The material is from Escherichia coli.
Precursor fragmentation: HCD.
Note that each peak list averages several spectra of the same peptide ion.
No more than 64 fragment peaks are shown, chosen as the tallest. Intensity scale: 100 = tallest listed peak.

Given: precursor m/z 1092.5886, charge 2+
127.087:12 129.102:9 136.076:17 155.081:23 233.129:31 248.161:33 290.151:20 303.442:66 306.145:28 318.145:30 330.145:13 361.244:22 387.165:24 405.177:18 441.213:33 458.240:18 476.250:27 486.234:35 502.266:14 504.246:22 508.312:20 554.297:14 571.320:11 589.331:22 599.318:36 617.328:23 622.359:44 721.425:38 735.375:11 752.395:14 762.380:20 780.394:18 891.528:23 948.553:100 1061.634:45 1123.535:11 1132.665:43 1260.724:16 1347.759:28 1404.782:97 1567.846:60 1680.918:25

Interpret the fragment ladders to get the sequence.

With a charge of 2+, the precursor at m/z 1092.5886 amounts to 2183.163 Da as a neutral molecule.

y series, C-terminal residue first, counted from water plus a proton (19.018):
y2 248.161: +229.143 = possibly K + T (order not shown)
y3 361.244: +113.083 = L/I
y4 508.312: +147.068 = F
y5 622.359: +114.047 = N
y6 721.425: +99.066 = V
y8 891.528: +170.103 = possibly A + V, or G + L/I (order not shown)
y9 948.553: +57.025 = G
y10 1061.634: +113.081 = L/I
y11 1132.665: +71.031 = A
y12 1260.724: +128.059 = Q
y13 1347.759: +87.035 = S
y14 1404.782: +57.023 = G
y15 1567.846: +163.064 = Y
y16 1680.918: +113.072 = L/I
Beyond the last y ion, up to the whole peptide (MH+): 503.25 = residues left unassigned

Series: b; read from: N-terminus; start: a proton (1.007):
b2 155.081: +154.074 = possibly G + P (order not shown)
b3 318.145: +163.064 = Y
b4 405.177: +87.032 = S
b5 504.246: +99.069 = V
b6 617.328: +113.082 = L/I
b7 780.394: +163.066 = Y
b? 1123.535: +343.141 = residues left unassigned

So far the sequence reads (154.074 Da)YSVLYGSQALG(170.103 Da)VNFL(229.143 Da), with masses in place of the unread parts. I and L are not distinguished.

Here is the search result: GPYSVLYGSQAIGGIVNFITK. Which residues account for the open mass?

GP accounts for the 154.074 gap (calc. 154.074).
GI accounts for the 170.103 gap (calc. 170.106).
TK accounts for the 229.143 gap (calc. 229.143).
Its calculated mass is 2183.163 Da, and the precursor gives 2183.163.

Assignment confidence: high, 99%
Fragment annotation: 248.161 [y2], 361.244 [y3], 508.312 [y4], 622.359 [y5], 721.425 [y6], 891.528 [y8], 948.553 [y9], 1061.634 [y10], 1132.665 [y11], 1260.724 [y12], 1347.759 [y13], 1404.782 [y14], 1567.846 [y15], 1680.918 [y16], 155.081 [b2], 318.145 [b3], 405.177 [b4], 504.246 [b5], 617.328 [b6], 780.394 [b7], 1123.535 [b11], 129.102 [y1-H2O], 387.165 [b4-H2O], 486.234 [b5-H2O], 599.318 [b6-H2O], 762.380 [b7-H2O], 127.087 [a2], 290.151 [a3], 476.250 [a5], 589.331 [a6], 752.395 [a7], 136.076 [Imm-Y]